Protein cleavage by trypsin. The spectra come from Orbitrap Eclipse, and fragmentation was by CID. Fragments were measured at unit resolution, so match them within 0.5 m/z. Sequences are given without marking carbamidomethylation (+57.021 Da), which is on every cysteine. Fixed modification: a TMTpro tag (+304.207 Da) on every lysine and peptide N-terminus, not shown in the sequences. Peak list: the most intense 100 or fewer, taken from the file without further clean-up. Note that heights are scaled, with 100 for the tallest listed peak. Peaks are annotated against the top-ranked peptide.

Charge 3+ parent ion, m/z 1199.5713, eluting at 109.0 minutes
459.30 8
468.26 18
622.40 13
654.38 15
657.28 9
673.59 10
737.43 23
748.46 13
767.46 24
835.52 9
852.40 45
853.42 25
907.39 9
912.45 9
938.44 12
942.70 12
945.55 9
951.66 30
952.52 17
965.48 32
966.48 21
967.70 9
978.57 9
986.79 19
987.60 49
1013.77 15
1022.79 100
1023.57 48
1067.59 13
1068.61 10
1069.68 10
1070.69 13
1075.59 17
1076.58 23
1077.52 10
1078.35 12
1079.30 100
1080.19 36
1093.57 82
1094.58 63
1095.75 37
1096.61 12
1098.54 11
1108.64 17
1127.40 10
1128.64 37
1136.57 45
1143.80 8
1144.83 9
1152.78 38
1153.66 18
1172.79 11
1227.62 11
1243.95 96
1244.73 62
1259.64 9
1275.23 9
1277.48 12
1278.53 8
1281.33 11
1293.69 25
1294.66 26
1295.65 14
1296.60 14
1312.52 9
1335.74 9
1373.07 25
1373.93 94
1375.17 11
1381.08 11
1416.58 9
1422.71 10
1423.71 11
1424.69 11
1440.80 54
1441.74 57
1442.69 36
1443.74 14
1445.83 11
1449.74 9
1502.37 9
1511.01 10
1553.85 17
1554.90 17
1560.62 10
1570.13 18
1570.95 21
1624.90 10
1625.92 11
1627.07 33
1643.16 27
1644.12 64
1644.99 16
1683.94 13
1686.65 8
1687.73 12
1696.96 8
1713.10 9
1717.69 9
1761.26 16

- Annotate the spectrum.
  y4: 459.30
y5 +Y: 622.40
y6 +D: 737.43
y7 +D: 852.40
y8 +L: 965.48
y9 +Q: 1093.57
y11 +TV: 1293.69
y12 +F: 1440.80
y13 +I: 1553.85
y14 +A: 1624.90
y17 2+ +GAA: 912.45
b1 +Y: 468.26
b2 +W: 654.38
b3 +L: 767.46
b5 +GN: 938.44
b6 +E: 1067.59
b7 +C: 1227.62
b14 2+: 951.66
b16 2+ +AA: 1022.79
b17 2+ +I: 1079.30
b18 2+ +F: 1152.78
y12-H2O: 1422.71
y12-NH3: 1423.71
y7 isotope: 853.42
y8 isotope: 966.48
b6 isotope: 1068.61
y9 isotope: 1094.58
y12 isotope: 1441.74
y13 isotope: 1554.90
y14 isotope: 1625.92

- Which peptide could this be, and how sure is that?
  YWLGNECSQDESGAAAIFTVQLDDYLNGR
Probability correct: 99%
Also possible: none found

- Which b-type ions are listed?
  b1, b2, b3, b5, b6, b7, b14, b16, b17 and b18.

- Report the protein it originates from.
  Gelsolin (GSN, P06396), residues 114 to 142; the same sequence is also encoded elsewhere (other genes: 1).

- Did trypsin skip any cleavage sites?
  No missed cleavages.

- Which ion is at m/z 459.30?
  It is y4 at m/z 459.30: the last 4 residues (LNGR), charge 1+.